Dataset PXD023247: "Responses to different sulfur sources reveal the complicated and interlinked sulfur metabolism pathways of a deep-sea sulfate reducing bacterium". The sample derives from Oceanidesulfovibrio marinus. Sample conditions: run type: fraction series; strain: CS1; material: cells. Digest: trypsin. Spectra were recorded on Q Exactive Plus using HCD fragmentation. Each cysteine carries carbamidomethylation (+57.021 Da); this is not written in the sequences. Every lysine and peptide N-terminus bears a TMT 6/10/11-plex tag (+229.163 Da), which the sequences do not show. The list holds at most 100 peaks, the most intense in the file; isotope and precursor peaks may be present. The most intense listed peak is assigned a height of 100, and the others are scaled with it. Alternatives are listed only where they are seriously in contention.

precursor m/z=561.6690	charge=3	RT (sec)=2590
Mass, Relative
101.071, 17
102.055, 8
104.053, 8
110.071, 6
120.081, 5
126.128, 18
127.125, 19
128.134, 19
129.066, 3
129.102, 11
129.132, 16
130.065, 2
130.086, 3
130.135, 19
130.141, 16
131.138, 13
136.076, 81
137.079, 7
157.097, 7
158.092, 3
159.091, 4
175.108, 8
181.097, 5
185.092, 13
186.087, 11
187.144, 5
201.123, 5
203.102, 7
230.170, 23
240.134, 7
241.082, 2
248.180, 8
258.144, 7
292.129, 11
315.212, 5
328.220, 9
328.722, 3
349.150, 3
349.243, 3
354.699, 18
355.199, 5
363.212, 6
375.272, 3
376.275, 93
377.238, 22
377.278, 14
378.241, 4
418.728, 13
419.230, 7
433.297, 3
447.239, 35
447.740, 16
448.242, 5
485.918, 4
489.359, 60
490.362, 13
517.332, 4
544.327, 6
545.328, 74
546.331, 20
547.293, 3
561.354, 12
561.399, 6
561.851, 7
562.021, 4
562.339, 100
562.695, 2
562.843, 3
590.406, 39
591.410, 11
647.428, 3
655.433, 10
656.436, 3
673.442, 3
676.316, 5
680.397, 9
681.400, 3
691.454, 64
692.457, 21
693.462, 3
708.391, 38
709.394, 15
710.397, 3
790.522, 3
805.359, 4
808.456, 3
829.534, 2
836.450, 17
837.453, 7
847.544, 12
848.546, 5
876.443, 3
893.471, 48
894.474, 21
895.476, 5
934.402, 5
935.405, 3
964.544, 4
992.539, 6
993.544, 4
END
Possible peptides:
- FPAYQGVTTLK [99%]
Modifications: only the fixed ones
Molecular formula: C74[13C]8H129N15[15N]2O20
Bond coverage: 9 of 10
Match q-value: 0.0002
Protein's organism: Oceanidesulfovibrio marinus
Measured neutral mass: 1681.985 Da
Order not shown by the fragments: P2-A3
Peak labels: y(1) 376.275, y(2) 489.359, y(3) 590.406, y(4) 691.454, y(5) 790.522, y(6) 847.544, b(1) 377.238, b(3) 545.328, b(4) 708.391, b(5) 836.450, b(6) 893.471, b(7) 992.539, y(4)-H2O 673.442, y(6)-H2O 829.534, b(6)-NH3 876.443, a(1) 349.243, a(3) 517.332, a(4) 680.397, a(5) 808.456, a(7) 964.544, GV-CO internal 129.102, GV internal 157.097, QG-CO internal 158.092, TT-CO internal 175.108, TT-H2O internal 185.092, QG internal 186.087, VT internal 201.123, TT internal 203.102, GVT-H2O internal 240.134, GVT internal 258.144, YQ internal 292.129, YQG internal 349.150, immonium Q 101.071, immonium F 120.081, immonium Y 136.076, whole tag 230.170, reporter 126.128, reporter 127.125, reporter 128.134, reporter 129.132, reporter 130.135, reporter 130.141, reporter 131.138, immonium Y isotope 137.079, y(1) isotope 377.278, b(1) isotope 378.241, y(2) isotope 490.362, b(3) isotope 546.331, y(3) isotope 591.410, a(4) isotope 681.400, y(4) isotope 692.457, y(4) 2nd isotope 693.462, b(4) isotope 709.394, b(4) 2nd isotope 710.397, b(5) isotope 837.453, y(6) isotope 848.546, b(6) isotope 894.474, b(6) 2nd isotope 895.476, b(7) isotope 993.544